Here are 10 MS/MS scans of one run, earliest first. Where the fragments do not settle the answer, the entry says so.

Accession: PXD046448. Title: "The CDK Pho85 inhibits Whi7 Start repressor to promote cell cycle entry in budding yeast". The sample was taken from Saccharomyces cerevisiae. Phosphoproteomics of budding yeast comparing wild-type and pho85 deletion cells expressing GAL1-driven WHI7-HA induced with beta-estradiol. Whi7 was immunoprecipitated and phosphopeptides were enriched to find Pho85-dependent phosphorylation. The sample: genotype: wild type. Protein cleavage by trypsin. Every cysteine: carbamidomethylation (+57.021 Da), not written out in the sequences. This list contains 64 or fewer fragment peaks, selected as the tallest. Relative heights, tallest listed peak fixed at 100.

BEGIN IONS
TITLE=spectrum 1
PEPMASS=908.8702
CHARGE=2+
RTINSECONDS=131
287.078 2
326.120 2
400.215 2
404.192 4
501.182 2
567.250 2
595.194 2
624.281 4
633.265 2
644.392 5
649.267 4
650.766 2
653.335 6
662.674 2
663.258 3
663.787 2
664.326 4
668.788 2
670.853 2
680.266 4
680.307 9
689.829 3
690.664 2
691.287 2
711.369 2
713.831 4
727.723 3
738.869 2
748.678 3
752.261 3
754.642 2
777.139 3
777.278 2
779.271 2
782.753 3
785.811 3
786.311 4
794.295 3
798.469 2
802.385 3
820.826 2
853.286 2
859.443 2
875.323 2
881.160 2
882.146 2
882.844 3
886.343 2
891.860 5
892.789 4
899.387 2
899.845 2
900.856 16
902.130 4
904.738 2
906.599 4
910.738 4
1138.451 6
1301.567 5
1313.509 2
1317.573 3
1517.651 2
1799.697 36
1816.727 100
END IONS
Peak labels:
ion	m/z
y4	404.192
y5	567.250
y6	624.281
y12^2	650.766
b6	680.266
b7	794.295
y15-H2O^2	785.811
y15-NH3^2	786.311
b7-NH3	777.278
precursor-H2O^2	899.845
precursor	1816.727
Putative peptide: NNSSNYNNNNGGYN[Deamidated]GGR
Confidence: 0.65

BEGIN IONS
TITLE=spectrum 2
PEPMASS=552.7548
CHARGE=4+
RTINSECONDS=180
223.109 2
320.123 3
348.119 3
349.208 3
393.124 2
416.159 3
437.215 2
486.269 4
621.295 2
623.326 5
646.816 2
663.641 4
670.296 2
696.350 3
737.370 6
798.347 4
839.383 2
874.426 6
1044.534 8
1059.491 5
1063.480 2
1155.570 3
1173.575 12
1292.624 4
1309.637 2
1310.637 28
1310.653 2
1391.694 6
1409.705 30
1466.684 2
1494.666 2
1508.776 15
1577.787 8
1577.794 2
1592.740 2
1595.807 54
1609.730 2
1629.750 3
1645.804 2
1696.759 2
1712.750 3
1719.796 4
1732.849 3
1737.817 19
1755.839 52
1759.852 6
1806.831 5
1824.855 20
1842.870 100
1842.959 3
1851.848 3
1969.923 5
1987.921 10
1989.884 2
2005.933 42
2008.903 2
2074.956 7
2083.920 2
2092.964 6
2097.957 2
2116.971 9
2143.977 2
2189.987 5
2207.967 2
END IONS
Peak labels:
ion	m/z
y3	349.208
y4	486.269
y5	623.326
y6	737.370
y7	874.426
y9	1044.534
y10	1173.575
y11	1310.637
y12	1409.705
y13	1508.776
y14	1595.807
y15	1755.839
y16	1842.870
y17	2005.933
y18	2092.964
y10-H2O	1155.570
y11-H2O	1292.624
y11-H2O^2	646.816
y12-H2O	1391.694
y12-H2O^2	696.350
y14-H2O	1577.794
y15-H2O	1737.817
y16-H2O	1824.855
y17-H2O	1987.921
y18-H2O	2074.956
b3-H2O	348.119
int(HEGL)	437.215
Putative peptide: N[Deamidated]SYSCSVVHEGLHNHHTTK
Confidence: 0.60
Not ruled out: NSYSCSVVHEGLHNHHTTK isolated at M+1 (confidence 0.35)

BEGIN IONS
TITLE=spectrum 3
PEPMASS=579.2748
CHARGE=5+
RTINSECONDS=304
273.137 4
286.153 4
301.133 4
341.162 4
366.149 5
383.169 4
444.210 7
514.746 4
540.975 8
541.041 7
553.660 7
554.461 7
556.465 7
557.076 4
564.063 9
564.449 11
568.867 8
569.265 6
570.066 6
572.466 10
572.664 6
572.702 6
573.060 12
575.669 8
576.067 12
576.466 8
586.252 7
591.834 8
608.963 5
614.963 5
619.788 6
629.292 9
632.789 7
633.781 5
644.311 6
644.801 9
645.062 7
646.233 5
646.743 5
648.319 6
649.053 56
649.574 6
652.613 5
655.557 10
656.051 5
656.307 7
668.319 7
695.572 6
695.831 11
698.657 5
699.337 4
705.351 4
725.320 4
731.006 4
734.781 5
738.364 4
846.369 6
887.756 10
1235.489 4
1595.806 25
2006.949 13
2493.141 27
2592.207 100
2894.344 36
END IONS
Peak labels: -
Putative peptide: unknown

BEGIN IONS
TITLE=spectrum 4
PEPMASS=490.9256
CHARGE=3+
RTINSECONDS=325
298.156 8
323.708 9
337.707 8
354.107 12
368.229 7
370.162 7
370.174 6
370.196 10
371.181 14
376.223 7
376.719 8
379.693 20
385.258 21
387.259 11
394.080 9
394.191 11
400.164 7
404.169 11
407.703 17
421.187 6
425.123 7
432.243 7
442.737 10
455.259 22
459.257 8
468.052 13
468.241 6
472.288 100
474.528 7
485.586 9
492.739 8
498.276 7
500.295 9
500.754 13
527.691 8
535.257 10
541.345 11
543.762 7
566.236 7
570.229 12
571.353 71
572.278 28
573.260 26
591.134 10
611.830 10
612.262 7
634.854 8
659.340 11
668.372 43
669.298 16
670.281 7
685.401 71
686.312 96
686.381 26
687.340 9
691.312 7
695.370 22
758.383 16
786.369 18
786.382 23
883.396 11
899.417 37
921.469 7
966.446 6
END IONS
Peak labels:
ion	m/z
y3	385.258
y4	472.288
y5	571.353
y6	685.401
y11^2	634.854
b5	573.260
b7	786.369
b10^2	543.762
y3-NH3	368.229
y4-NH3	455.259
y6-NH3	668.372
y9-H2O^2	498.276
b6-H2O	669.298
b6-NH3	670.281
b8-NH3	883.396
b10-NH3^2	535.257
Putative peptide: SN[Deamidated]RVDNVNVSPLR
Confidence: 0.60
Not ruled out: SNRVDNVNVSPLR isolated at M+1 (confidence 0.15); SNRVDN[Deamidated]VNVSPLR (confidence 0.05)

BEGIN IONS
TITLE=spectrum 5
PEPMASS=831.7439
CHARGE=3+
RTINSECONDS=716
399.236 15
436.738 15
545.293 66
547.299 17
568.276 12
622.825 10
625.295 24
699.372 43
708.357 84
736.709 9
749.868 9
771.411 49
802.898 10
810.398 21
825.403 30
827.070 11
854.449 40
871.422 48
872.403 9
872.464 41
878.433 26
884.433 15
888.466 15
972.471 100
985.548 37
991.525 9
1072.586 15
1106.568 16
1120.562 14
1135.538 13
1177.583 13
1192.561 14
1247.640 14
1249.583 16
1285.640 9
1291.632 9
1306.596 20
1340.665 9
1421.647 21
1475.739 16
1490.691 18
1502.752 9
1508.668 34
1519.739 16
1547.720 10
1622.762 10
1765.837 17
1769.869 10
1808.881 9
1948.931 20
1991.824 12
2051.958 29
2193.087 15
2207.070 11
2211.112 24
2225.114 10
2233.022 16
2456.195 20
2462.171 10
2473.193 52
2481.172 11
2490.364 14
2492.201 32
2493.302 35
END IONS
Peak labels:
ion	m/z
y5	545.293
y6	708.357
y7	871.422
y8	972.471
y9	1135.538
y9^2	568.276
b3	399.236
b6	771.411
b17	1948.931
b15-H2O^2	802.898
b16-H2O^2	884.433
Putative peptide: RLEW[Oxidation]VASISGGVSYTYYPDSVK
Confidence: 0.35

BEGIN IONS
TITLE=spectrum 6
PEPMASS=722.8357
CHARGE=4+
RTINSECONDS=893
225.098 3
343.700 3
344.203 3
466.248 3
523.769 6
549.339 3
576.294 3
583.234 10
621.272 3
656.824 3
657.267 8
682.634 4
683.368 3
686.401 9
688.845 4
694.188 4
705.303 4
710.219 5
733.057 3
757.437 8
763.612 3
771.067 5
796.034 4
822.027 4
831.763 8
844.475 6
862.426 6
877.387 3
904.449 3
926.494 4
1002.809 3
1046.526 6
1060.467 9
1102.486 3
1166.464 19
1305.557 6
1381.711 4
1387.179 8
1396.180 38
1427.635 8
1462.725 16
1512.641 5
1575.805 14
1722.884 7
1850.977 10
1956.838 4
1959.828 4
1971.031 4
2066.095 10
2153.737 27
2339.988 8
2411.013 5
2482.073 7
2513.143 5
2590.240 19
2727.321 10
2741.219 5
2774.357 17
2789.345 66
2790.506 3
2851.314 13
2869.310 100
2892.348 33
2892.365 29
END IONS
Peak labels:
ion	m/z
y5	549.339
y6	686.401
y6^2	343.700
y7	757.437
y8	844.475
y9^2	466.248
y10	1046.526
y10^2	523.769
y14	1462.725
y15	1575.805
y16	1722.884
y17	1850.977
y19	2066.095
y23	2590.240
y24	2727.321
b9^2	583.234
b12	1512.641
b16	1956.838
b24	2741.219
b23-H2O^2	1305.557
y6^2 isotope	344.203
Putative peptide: CHS[Phospho]LDESKKFLSSLEDSSAHAAFLK isolated at M+1
Confidence: 0.75
Not ruled out: CHSLDES[Phospho]KKFLSSLEDSSAHAAFLK isolated at M+1 (confidence 0.20)

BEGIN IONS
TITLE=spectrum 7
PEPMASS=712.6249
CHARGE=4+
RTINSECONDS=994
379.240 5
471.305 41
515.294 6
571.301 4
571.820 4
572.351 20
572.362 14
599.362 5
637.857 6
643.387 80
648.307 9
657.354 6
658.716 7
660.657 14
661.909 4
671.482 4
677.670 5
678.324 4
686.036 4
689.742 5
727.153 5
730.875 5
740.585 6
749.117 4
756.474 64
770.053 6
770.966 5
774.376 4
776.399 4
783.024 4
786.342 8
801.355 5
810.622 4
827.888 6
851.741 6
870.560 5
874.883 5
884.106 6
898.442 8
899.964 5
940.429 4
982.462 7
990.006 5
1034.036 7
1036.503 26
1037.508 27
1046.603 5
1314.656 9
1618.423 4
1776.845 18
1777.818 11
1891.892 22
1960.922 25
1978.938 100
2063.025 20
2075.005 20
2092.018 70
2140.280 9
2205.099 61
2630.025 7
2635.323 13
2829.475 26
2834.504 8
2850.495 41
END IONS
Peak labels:
ion	m/z
y4	471.305
y5	572.351
y6	643.387
y7	756.474
y24	2635.323
b17	1891.892
b18	1978.938
b19	2092.018
b20	2205.099
b18-H2O	1960.922
b19-NH3	2075.005
Putative peptide: VLTINELISPNLDTESNSLLATPARK + a calcium ion in place of two protons (+37.947 Da) (site open)
Confidence: 0.40

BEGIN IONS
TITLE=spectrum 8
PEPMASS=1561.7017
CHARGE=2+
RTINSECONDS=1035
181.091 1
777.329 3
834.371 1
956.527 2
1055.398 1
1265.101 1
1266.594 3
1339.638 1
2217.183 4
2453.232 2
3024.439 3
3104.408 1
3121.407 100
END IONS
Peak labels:
ion	m/z
y7	834.371
y23^2	1265.101
b7	777.329
b9	1055.398
precursor	3121.407
Putative peptide: NAEMFPSPT[Phospho]PPLVSPTAVIEEENDDSVR isolated at M+1
Confidence: 0.45
Not ruled out: NAEMFPSPTPPLVS[Phospho]PTAVIEEENDDSVR isolated at M+1 (confidence 0.05)

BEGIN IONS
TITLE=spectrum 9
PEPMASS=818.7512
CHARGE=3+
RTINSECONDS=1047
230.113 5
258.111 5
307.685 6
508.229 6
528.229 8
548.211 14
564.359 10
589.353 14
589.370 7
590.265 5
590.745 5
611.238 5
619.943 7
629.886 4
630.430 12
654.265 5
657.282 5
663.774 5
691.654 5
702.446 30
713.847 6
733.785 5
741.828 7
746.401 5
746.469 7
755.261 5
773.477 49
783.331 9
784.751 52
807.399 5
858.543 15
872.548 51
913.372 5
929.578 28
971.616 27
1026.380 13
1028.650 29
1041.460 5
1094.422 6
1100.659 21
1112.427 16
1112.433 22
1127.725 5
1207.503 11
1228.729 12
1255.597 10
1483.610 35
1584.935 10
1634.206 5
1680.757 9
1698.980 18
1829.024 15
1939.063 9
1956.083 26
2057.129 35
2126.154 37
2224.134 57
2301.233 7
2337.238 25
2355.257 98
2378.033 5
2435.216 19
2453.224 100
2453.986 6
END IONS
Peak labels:
ion	m/z
y5	589.353
y6	702.446
y7	773.477
y8	872.548
y9	971.616
y10	1100.659
y11	1228.729
b5	654.265
b9	1112.433
b12^2	741.828
b14	1680.757
b9-H2O	1094.422
b9-NH3^2	548.211
b10-H2O	1207.503
b11-H3PO4	1255.597
precursor	2453.224
Putative peptide: RTQST[Phospho]QENSLQEVVAIDTLLK isolated at M+1
Confidence: 0.35
Not ruled out: RT[Phospho]QSTQENSLQEVVAIDTLLK isolated at M+1 (confidence 0.30); RTQS[Phospho]TQENSLQEVVAIDTLLK isolated at M+1 (confidence 0.15)

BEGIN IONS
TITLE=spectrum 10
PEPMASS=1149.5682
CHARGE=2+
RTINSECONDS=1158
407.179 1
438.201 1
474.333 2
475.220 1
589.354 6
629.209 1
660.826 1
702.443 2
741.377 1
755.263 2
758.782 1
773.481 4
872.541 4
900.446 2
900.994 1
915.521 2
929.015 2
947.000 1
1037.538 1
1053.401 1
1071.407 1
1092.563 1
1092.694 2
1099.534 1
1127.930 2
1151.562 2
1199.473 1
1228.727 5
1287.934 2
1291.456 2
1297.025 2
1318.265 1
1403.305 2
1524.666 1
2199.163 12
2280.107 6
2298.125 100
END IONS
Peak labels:
ion	m/z
y4	474.333
y5	589.354
y6	702.443
y7	773.481
y8	872.541
y11	1228.727
b6	755.263
b13	1524.666
Putative peptide: T[Phospho]QSTQENSLQEVVAIDTLLK isolated at M+1
Confidence: 0.35
Not ruled out: TQST[Phospho]QENSLQEVVAIDTLLK isolated at M+1 (confidence 0.30); TQS[Phospho]TQENSLQEVVAIDTLLK isolated at M+1 (confidence 0.20)